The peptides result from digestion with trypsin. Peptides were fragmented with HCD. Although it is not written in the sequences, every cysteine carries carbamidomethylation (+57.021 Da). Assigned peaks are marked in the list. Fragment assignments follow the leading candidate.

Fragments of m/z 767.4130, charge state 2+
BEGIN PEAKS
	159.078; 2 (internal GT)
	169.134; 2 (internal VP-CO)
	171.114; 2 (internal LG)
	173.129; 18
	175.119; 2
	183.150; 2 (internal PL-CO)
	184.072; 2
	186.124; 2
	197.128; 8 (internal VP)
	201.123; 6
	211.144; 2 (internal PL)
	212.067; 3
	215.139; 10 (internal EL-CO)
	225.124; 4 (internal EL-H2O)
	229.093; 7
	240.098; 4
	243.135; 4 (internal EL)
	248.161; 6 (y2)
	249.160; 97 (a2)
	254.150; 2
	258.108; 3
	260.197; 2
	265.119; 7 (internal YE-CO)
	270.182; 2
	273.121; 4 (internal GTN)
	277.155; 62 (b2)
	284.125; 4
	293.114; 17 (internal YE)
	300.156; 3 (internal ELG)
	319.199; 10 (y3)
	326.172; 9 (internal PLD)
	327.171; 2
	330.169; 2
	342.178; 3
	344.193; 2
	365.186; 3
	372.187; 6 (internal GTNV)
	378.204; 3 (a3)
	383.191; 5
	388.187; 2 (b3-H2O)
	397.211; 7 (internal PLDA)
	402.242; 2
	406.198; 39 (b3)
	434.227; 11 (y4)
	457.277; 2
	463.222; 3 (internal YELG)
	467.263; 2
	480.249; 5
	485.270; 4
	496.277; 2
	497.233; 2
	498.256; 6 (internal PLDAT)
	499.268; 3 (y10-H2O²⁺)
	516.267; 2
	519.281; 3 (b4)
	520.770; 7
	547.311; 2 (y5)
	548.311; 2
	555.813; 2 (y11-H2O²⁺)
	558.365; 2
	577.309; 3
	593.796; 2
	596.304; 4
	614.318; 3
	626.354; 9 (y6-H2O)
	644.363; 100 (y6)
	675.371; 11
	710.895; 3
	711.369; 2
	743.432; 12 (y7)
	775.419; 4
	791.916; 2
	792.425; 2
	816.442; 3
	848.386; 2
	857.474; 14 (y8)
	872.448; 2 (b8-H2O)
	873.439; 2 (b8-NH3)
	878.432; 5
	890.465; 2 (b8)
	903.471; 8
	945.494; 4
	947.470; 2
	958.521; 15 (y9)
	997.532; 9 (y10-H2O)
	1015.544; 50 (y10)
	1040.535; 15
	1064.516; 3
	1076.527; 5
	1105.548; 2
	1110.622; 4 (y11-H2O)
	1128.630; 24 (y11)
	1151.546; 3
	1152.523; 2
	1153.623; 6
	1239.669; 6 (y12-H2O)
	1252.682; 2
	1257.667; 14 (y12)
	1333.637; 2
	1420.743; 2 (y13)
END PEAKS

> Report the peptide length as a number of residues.
14 residues long.

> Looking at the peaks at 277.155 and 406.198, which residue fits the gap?
The spacing comes out at 129.043. That corresponds to glutamate (E), residue mass 129.043.

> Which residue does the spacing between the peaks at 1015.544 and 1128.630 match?
A difference of 113.086 is observed; it matches leucine or isoleucine (L/I), residue mass 113.084.

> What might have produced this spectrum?
LYELGTNVPLDATK, secure
Probably co-isolated: SIEQMEEEANLIK, 2+, precursor 767.38. Ions: b2 201.12, y2 260.20, b3 330.17, y5 558.37, y8 945.49, y9 1076.53, y11 1333.64